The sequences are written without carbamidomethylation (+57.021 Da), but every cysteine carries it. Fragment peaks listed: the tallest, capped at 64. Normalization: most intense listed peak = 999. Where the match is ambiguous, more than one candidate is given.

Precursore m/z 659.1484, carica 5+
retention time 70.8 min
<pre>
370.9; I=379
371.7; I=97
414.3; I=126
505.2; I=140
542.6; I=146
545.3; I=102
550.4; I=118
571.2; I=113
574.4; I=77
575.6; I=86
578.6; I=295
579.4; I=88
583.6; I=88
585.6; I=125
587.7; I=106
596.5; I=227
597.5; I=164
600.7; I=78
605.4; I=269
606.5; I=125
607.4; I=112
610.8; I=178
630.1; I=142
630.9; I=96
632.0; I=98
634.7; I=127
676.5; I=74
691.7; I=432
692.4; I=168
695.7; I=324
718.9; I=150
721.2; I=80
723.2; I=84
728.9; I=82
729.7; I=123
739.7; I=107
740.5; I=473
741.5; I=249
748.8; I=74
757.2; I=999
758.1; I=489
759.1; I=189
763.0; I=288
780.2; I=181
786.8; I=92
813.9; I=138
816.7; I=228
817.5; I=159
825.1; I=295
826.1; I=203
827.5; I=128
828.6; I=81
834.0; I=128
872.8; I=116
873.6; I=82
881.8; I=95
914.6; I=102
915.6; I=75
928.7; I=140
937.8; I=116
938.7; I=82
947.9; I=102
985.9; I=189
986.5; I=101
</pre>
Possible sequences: no confident match
Precursor neutral mass: 3290.706 Da

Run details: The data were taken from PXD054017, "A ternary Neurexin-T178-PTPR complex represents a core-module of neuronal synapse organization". The study's record names Mus musculus and Rattus norvegicus. The sample: material: brain membrane fraction; genotype: HA-NLGN1 knock-in; treatment: affinity purification with anti-HA-NLGN1; method: Orbitrap Elite, CID top10. Peptides were generated by digestion with trypsin. MS2 resolution: low (0.5 m/z tolerance).